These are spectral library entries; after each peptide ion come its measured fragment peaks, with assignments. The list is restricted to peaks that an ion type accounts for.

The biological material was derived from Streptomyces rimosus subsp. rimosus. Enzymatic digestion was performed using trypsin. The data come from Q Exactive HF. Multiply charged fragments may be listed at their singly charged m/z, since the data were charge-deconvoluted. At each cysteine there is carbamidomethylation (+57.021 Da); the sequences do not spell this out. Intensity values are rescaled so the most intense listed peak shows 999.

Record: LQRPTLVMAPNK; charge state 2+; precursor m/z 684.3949
101.072	175	Imm-Q
104.053	128	Imm-M
129.103	435	y1-H2O
130.086	102	y1-NH3
147.113	208	y1
261.157	177	y2
340.198	93	y3-H2O
341.182	245	y3-NH3
358.209	739	y3
398.253	124	b3
429.243	228	y4
808.505	160	b7
982.587	607	a9
1010.585	999	b9
Reliability: very strong

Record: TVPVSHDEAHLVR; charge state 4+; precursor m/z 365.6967
110.072	999	Imm-H
173.129	999	a2
175.119	327	y1
183.113	110	b2-H2O
201.124	153	b2
262.670	64	y4++
274.188	100	y2
387.274	153	y3
524.332	79	y4
595.369	127	y5
724.406	119	y6
839.437	396	y7
976.500	306	y8
1063.526	319	y9
Reliability: very strong

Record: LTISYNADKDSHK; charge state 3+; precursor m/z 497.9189
110.072	830	Imm-H
129.103	181	y1-H2O
130.087	87	y1-NH3
136.076	923	Imm-Y
147.113	158	y1
187.145	999	a2
197.129	128	b2-H2O
215.140	415	b2
371.206	139	y3
486.230	137	y4
552.278	200	b10-H2O++
596.324	130	y5-H2O
614.326	115	y5
729.351	131	y6
746.384	118	b7-NH3
800.386	162	y7
897.410	77	y8-NH3
914.433	293	y8
1077.500	185	y9
1146.516	285	y10-H2O
1164.531	747	y10
1277.612	191	y11
Reliability: very strong

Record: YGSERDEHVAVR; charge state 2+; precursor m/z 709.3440
110.072	19	Imm-H
136.076	10	Imm-Y
175.120	54	y1
700.340	18	parent-H2O++
837.347	11	b7
946.400	15	a8
974.400	27	b8
981.528	20	y8
1073.467	30	b9
1144.505	30	b10
1215.573	18	a11
1243.573	16	b11
1417.686	999	parent
Reliability: very strong

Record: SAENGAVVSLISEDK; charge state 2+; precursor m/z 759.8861
129.103	193	y1-H2O
131.082	490	a2
147.113	170	y1
159.077	606	b2
243.110	153	internal-NGA
262.141	230	y2
288.119	193	b3
314.208	97	internal-SLI
342.179	82	internal-NGAV
442.157	185	b5-NH3
478.216	735	y4
512.208	85	b6-H2O
513.195	221	b6-NH3
591.301	346	y5
704.385	211	y6
791.417	796	y7
890.485	999	y8
989.553	760	y9
1060.595	227	y10
1117.613	384	y11
1231.654	260	y12
1518.778	698	parent
Reliability: very strong

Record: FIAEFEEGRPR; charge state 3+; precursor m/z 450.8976
102.056	142	Imm-E
112.087	84	Imm-R-NH3
120.081	871	Imm-F
158.093	151	y1-NH3
175.119	713	y1
233.165	339	a2
272.172	104	y2
614.336	99	y5
890.453	281	y7
1019.495	111	y8
1090.530	999	y9
1203.609	88	y10
Reliability: very strong